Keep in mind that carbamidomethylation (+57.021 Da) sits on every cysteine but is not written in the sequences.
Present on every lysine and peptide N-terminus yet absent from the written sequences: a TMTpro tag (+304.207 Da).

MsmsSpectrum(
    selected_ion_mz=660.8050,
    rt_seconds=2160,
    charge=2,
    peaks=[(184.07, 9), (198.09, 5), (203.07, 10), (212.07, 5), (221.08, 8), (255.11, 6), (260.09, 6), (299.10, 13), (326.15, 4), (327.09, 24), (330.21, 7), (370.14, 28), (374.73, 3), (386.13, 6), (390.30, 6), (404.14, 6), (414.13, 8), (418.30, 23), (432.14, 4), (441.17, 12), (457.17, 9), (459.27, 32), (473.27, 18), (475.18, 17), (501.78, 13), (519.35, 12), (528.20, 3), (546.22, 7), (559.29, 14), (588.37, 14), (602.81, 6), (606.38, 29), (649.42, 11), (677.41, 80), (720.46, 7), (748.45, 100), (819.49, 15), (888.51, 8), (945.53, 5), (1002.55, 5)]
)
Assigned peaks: y2-H2O 203.07; y2 221.08; y3-H2O 260.09; a1 390.30; y5-H3PO4 404.14; b1 418.30; y6-H3PO4 475.18; b2 519.35; y7-H3PO4 546.22; b3-H2O 588.37; b3 606.38; a4 649.42; b4 677.41; a5 720.46; b5 748.45; b6 819.49; b7-H3PO4 888.51; b8-H3PO4 945.53; b9-H3PO4 1002.55
Top hit: ITSAAAS[+79.9663]GGDS
Certainty: firm, 99%
Close rivals: none found
Theoretical neutral mass: 1319.5931 Da
Explained intensity: 62%
Bond coverage: 7 of 10
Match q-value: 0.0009
Species: Homo sapiens
Neutral mass: 1319.595 Da
Residues the ladder does not order: S7-G9, D10-S11

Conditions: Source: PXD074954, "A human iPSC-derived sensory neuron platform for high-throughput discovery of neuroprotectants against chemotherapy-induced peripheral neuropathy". Source species: Homo sapiens. Sample conditions: run type: fraction series; extract: Fe-NTA phosphopeptide enrichment; fraction: 23. Cleaved with trypsin. Spectra from Orbitrap Ascend, fragmentation method HCD.